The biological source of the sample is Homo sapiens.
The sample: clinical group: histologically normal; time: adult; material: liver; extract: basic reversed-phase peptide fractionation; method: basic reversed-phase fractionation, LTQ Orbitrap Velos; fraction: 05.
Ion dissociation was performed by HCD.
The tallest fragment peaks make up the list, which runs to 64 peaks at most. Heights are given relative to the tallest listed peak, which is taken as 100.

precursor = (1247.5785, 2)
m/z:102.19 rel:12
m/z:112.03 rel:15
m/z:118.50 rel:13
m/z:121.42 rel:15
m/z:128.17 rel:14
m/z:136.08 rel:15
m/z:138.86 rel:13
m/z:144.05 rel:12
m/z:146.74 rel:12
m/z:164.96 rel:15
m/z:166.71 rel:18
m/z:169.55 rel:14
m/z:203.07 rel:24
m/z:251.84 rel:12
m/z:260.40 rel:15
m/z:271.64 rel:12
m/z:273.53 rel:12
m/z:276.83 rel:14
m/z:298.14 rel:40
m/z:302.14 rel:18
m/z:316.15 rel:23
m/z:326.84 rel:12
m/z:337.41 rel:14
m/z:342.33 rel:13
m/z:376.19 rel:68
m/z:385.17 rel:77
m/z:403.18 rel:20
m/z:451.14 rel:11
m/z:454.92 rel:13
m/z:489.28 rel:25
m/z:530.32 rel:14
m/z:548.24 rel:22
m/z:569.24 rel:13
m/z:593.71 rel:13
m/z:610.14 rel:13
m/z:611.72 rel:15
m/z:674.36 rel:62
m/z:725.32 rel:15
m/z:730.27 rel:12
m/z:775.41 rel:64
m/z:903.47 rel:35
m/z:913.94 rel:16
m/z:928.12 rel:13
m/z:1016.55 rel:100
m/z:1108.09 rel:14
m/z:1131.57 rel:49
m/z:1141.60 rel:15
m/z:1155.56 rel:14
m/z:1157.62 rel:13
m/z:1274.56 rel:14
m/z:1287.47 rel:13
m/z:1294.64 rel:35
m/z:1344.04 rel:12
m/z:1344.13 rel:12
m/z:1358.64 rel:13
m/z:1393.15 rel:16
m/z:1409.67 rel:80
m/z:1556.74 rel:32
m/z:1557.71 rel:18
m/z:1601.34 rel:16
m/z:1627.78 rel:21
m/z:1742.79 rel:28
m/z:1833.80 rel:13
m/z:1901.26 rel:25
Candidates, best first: {"DSLSYSVDAFDYDLQTGQISNR": "very strong"}
Mods: none; Elemental formula: C107H160N28O41; Intensity explained: 58%; Protein: Regucalcin (RGN, Q15493); Measured neutral mass: 2493.142 Da; Residues whose order the peaks leave open: D1-S2, Y5-V7, G17-Q18, S20-R22
Peak identities:
ion	m/z
y9	1016.55
y12	1409.67
b4-H2O	385.17
y3	376.19
y7	775.41
y6	674.36
y10	1131.57
b3-H2O	298.14
y11	1294.64
y8	903.47
y13	1556.74
y15	1742.79
y4	489.28
b2	203.07
b3	316.15
b5-H2O	548.24
y14	1627.78
b4	403.18
internal SVD	302.14
Imm-Y	136.08